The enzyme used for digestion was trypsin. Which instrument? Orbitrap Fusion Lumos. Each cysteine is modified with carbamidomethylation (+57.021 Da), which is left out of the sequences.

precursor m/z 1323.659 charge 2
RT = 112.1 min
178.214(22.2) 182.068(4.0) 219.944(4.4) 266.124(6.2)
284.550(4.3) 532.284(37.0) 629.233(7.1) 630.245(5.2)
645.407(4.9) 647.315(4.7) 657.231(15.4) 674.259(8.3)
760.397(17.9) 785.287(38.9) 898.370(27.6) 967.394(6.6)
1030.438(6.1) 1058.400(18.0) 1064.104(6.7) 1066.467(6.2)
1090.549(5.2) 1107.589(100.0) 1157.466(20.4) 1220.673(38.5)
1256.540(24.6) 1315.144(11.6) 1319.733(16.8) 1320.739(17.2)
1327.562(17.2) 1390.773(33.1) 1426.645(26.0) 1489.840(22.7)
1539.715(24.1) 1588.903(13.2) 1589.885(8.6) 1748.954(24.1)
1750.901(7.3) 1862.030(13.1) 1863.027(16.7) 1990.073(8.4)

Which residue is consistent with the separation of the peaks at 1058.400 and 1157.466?
A gap of 99.066 fits valine (V), residue mass 99.068.

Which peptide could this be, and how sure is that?
TCEEHQLCVVAVLPHILDTGAAGR (confident, 99%)

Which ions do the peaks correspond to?
266.124 is int. HQ | 532.284 is y6 | 629.233 is a5 | 647.315 is y7 | 657.231 is b5 | 760.397 is y8 | 785.287 is b6 | 898.370 is b7 | 1058.400 is b8 | 1090.549 is y11-NH3 | 1107.589 is y11 | 1157.466 is b9 | 1220.673 is y12 | 1256.540 is b10 | 1315.144 is precursor-NH3²⁺ | 1319.733 is y13 | 1320.739 is y13 isotope | 1327.562 is b11 | 1390.773 is y14 | 1426.645 is b12 | 1489.840 is y15 | 1539.715 is b13 | 1588.903 is y16 | 1748.954 is y17 | 1862.030 is y18 | 1863.027 is y18 isotope | 1990.073 is y19

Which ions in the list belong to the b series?
b5, b6, b7, b8, b9, b10, b11, b12 and b13.

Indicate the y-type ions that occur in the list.
y6, y7, y8, y11, y12, y13, y14, y15, y16, y17, y18 and y19.

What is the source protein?
Protein disulfide-isomerase A6 (PDIA6, Q15084), residues 290 to 313.

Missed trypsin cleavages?
No site was missed.